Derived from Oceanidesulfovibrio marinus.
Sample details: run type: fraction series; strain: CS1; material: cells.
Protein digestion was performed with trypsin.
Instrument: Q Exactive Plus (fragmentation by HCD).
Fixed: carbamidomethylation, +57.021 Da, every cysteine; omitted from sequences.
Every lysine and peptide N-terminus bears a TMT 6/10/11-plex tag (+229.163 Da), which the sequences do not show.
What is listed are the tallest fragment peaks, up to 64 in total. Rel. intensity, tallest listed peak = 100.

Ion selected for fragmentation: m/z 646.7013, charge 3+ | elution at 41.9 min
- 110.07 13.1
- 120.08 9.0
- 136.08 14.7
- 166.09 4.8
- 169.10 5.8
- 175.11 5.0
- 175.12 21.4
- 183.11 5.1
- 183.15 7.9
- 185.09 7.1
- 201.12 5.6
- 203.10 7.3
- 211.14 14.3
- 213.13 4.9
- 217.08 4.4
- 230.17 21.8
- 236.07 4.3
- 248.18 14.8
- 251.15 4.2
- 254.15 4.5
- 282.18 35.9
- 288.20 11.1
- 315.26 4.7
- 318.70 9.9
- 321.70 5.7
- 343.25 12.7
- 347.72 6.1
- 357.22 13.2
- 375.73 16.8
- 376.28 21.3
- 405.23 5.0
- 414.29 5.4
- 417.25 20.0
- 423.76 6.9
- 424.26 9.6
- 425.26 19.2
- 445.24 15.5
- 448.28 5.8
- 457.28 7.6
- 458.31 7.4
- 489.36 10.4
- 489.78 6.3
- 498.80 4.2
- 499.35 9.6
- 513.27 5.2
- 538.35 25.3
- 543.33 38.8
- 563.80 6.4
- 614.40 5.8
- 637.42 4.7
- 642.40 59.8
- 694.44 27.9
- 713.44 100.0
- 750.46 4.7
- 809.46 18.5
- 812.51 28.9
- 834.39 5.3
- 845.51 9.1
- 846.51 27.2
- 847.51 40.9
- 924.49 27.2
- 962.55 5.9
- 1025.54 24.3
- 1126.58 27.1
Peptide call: IAEVAVTTDDGVLHIR - very strong, 99%
Modifications: only the fixed ones | Molecular formula: C82[13C]4H145N22[15N]O27 | Monoisotopic mass: 1937.0785 Da | Precursor mass error: +1.9 ppm | Explained intensity: 59% | Observed mass: 1937.082 Da | Stretches of unproven order: none
What each peak is: {"110.07": "imm H", "175.11": "int. TT-CO", "175.12": "y1", "183.11": "int. VT-H2O", "185.09": "int. TT-H2O", "201.12": "int. VT", "203.10": "int. TT", "213.13": "y3 2+", "217.08": "int. TD", "230.17": "intact tag", "251.15": "int. LH", "288.20": "y2", "315.26": "a1", "343.25": "b1", "347.72": "y6 2+", "405.23": "y7 2+", "414.29": "b2", "425.26": "y3", "513.27": "y9 2+", "538.35": "y4", "543.33": "b3", "563.80": "y10 2+", "637.42": "y5", "642.40": "b4", "694.44": "y6", "713.44": "b5", "809.46": "y7", "812.51": "b6", "924.49": "y8", "1025.54": "y9", "1126.58": "y10"}